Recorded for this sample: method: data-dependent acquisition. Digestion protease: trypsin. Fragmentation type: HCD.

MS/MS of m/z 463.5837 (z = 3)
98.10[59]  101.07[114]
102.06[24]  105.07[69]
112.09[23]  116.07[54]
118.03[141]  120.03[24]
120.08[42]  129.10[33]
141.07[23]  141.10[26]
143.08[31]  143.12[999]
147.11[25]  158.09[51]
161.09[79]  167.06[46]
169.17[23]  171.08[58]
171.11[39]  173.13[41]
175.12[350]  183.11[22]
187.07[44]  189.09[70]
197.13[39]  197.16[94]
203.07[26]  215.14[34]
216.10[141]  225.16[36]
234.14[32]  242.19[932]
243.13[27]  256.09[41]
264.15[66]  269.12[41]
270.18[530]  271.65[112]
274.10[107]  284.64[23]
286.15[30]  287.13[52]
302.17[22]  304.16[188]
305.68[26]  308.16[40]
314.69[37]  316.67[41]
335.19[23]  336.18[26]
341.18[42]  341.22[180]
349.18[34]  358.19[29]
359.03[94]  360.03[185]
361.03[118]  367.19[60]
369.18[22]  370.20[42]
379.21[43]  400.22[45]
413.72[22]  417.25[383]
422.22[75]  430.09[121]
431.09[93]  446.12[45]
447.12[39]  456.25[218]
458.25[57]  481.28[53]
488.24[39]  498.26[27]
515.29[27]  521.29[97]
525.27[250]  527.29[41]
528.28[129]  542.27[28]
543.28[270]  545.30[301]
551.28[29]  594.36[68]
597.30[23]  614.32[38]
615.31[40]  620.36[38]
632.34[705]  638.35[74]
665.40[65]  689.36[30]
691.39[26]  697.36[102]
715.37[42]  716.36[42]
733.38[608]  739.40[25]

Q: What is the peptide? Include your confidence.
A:
  [+57.0215]-LVADSITSQLER, good

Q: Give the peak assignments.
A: y1 +R at 175.12, y2 +E at 304.16, y3 +L at 417.25, y4 +Q at 545.30, y5 +S at 632.34, y5^2 at 316.67, y6 +T at 733.38, y6^2 at 367.19, b1 +[+57.0215]-L at 171.11, b2 +V at 270.18, b3 +A at 341.22, b4 +D at 456.25, b5 +S at 543.28, y1-17 at 158.09, y2-18 at 286.15, y2-17 at 287.13, y3-17 at 400.22, y4-18 at 527.29, y4-17 at 528.28, y4-18^2 at 264.15, y5-18 at 614.32, y5-17 at 615.31, y5-17^2 at 308.16, y6-18 at 715.37, y6-17 at 716.36, y6-18^2 at 358.19, y8-18^2 at 458.25, y10-18^2 at 551.28, b5-18 at 525.27, b6-18 at 638.35, b7-18 at 739.40, a1 at 143.12, a2 at 242.19, a5 at 515.29, int. TS-28 at 161.09, int. TS-18 at 171.08, int. AD at 187.07, int. TS at 189.09, int. IT-18 at 197.13, int. DS at 203.07, int. IT at 215.14, int. SQ at 216.10, int. LE at 243.13, int. ADS-18 at 256.09, int. ADS at 274.10, int. SIT at 302.17, imm Q at 101.07, imm E at 102.06, imm R-17 at 112.09

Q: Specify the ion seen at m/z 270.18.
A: The ion at m/z 270.18 is b2, corresponding to the first 2 residues (LV), charge 1+.